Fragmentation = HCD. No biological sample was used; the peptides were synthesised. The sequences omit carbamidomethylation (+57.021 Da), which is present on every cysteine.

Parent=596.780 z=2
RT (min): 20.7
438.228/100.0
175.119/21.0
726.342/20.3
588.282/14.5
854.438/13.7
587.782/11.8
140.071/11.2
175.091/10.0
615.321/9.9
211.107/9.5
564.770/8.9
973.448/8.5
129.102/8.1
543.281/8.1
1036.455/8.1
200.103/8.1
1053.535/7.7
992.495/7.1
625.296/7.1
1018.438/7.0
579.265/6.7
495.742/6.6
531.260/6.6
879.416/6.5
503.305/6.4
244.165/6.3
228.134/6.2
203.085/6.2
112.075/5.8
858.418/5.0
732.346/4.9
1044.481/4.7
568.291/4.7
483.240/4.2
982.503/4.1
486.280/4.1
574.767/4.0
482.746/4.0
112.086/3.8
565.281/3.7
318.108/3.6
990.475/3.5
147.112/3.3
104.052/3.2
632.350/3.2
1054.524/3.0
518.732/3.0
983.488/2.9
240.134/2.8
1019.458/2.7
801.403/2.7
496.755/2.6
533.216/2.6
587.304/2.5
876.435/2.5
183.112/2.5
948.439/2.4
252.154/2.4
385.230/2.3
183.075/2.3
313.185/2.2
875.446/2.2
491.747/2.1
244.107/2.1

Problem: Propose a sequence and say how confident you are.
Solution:
#1 MADGWETARR | 99%

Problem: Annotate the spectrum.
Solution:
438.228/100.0 [y7^2]
175.119/21.0 [y1]
726.342/20.3 [none]
588.282/14.5 [none]
854.438/13.7 [none]
587.782/11.8 [none]
140.071/11.2 [none]
175.091/10.0 [a2]
615.321/9.9 [y5-NH3]
211.107/9.5 [none]
564.770/8.9 [none]
973.448/8.5 [y8-NH3]
129.102/8.1 [none]
543.281/8.1 [none]
1036.455/8.1 [none]
200.103/8.1 [none]
1053.535/7.7 [none]
992.495/7.1 [none]
625.296/7.1 [none]
1018.438/7.0 [b9]
579.265/6.7 [none]
495.742/6.6 [y8^2]
531.260/6.6 [y9^2]
879.416/6.5 [none]
503.305/6.4 [y4]
244.165/6.3 [none]
228.134/6.2 [none]
203.085/6.2 [b2]
112.075/5.8 [none]
858.418/5.0 [y7-NH3]
732.346/4.9 [none]
1044.481/4.7 [y9-NH3]
568.291/4.7 [none]
483.240/4.2 [none]
982.503/4.1 [none]
486.280/4.1 [y4-NH3]
574.767/4.0 [none]
482.746/4.0 [none]
112.086/3.8 [immonium R-NH3]
565.281/3.7 [none]
318.108/3.6 [b3]
990.475/3.5 [y8]
147.112/3.3 [none]
104.052/3.2 [immonium M]
632.350/3.2 [y5]
1054.524/3.0 [none]
518.732/3.0 [none]
983.488/2.9 [none]
240.134/2.8 [none]
1019.458/2.7 [none]
801.403/2.7 [y6-NH3]
496.755/2.6 [none]
533.216/2.6 [none]
587.304/2.5 [none]
876.435/2.5 [none]
183.112/2.5 [none]
948.439/2.4 [none]
252.154/2.4 [none]
385.230/2.3 [y3-NH3]
183.075/2.3 [none]
313.185/2.2 [none]
875.446/2.2 [y7]
491.747/2.1 [none]
244.107/2.1 [int(GW)]

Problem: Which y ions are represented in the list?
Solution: y1, y4, y5, y7, y8 and y9.

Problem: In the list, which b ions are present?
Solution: b2, b3 and b9.

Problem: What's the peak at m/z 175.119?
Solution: The ion observed at m/z 175.119 is y1. It represents the last residue (R), charge 1+.

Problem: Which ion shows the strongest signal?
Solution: The peak at m/z 438.228 is y7^2: the last 7 residues (GWETARR), charge 2+.